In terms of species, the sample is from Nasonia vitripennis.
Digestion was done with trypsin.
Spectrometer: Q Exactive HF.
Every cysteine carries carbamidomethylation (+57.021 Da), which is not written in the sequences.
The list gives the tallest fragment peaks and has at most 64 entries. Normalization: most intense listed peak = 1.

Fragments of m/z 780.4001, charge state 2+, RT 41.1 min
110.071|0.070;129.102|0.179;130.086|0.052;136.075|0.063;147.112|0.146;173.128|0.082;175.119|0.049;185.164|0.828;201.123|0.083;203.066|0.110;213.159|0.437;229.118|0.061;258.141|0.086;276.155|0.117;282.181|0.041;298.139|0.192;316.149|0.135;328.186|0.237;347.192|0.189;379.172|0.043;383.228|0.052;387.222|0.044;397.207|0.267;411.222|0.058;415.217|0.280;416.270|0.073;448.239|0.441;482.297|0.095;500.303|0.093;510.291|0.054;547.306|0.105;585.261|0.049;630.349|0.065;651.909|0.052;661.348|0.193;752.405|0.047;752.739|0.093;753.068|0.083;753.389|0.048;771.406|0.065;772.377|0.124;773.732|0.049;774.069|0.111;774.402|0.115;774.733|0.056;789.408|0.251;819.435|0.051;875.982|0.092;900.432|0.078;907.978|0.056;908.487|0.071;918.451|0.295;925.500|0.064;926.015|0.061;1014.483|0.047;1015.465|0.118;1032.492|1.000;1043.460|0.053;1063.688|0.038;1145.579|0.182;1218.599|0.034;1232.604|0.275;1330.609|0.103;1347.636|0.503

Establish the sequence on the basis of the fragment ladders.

The precursor ion (m/z 780.4001, charge 2+) has a neutral mass of 1558.786 Da.

The y ions, taken from the C-terminus, build up from water plus a proton (19.018):
y1 147.112: +128.094 = K
y2 276.155: +129.043 = E
y3 347.192: +71.037 = A
y4 448.239: +101.047 = T
y5 547.306: +99.067 = V
y6 661.348: +114.042 = N
y7 789.408: +128.060 = Q
y8 918.451: +129.043 = E
y9 1032.492: +114.041 = N
y10 1145.579: +113.087 = L/I
y11 1232.604: +87.025 = S
y12 1347.636: +115.032 = D
Gap from the last y ion to MH+: 212.16 = perhaps L/I + V (order unknown)

The b ladder begins at 1.007 (a proton) and is read from the N-terminus:
b2 213.159: +212.152 = perhaps L/I + V (order unknown)
b3 328.186: +115.027 = D
b4 415.217: +87.031 = S

The steps fix (212.152 Da)DSLNEQNVTAEK, where a mass stands for residues that they leave open. Leu and Ile weigh the same, so both are written L.

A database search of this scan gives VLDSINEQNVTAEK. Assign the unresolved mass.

- VL: calculated 212.152, observed 212.152
Whole peptide: calculated 1558.784 Da, measured 1558.786.

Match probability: 0.99
Assigned peaks: {"129.102": "y1-H2O", "130.086": "y1-NH3", "147.112": "y1", "173.128": "int. SI-CO", "185.164": "a2", "201.123": "int. SI", "203.066": "int. DS", "213.159": "b2", "229.118": "int. LD", "276.155": "y2", "298.139": "int. LDS-H2O", "316.149": "int. LDS", "328.186": "b3", "347.192": "y3", "387.222": "a4", "397.207": "b4-H2O", "415.217": "b4", "448.239": "y4", "510.291": "b5-H2O", "547.306": "y5", "661.348": "y6", "772.377": "y7-NH3", "789.408": "y7", "900.432": "y8-H2O", "918.451": "y8", "1014.483": "y9-H2O", "1015.465": "y9-NH3", "1032.492": "y9", "1145.579": "y10", "1232.604": "y11", "1330.609": "y12-NH3", "1347.636": "y12"}